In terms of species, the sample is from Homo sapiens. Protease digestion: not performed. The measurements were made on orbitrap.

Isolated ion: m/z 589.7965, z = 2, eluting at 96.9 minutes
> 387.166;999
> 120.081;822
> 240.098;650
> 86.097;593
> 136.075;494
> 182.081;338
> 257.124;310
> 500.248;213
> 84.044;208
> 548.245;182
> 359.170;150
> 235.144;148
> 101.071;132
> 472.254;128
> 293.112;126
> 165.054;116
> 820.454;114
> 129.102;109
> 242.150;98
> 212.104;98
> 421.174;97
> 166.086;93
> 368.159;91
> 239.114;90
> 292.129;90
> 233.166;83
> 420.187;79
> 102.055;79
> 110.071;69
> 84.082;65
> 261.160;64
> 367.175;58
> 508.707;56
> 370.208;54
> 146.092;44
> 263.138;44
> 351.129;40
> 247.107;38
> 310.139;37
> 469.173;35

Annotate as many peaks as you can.
387.17 (b3) | 120.08 (Imm-F) | 240.10 (b2) | 86.10 (Imm-L/I) | 136.08 (Imm-Y) | 182.08 (y1) | 257.12 (internal QQ) | 500.25 (b4) | 84.04 (a1) | 548.25 (y4-H2O) | 359.17 (a3) | 101.07 (Imm-Q) | 472.25 (a4) | 293.11 (y2-NH3) | 242.15 (internal IQ) | 212.10 (a2) | 421.17 (y3-NH3) | 292.13 (y2-H2O) | 233.17 (internal FL-CO) | 420.19 (y3-H2O) | 261.16 (internal FL) | 370.21 (internal IQQ) | 310.14 (y2)

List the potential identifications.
{"(pyro)-QQFLIQQQY": "almost certain"}

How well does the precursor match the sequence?
By calculation the m/z is 589.7957, which means an error of +1.4 ppm.

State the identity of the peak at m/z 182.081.
That's y1 at m/z 182.081, in other words the last residue (Y), charge 1+.

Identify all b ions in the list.
b2, b3 and b4.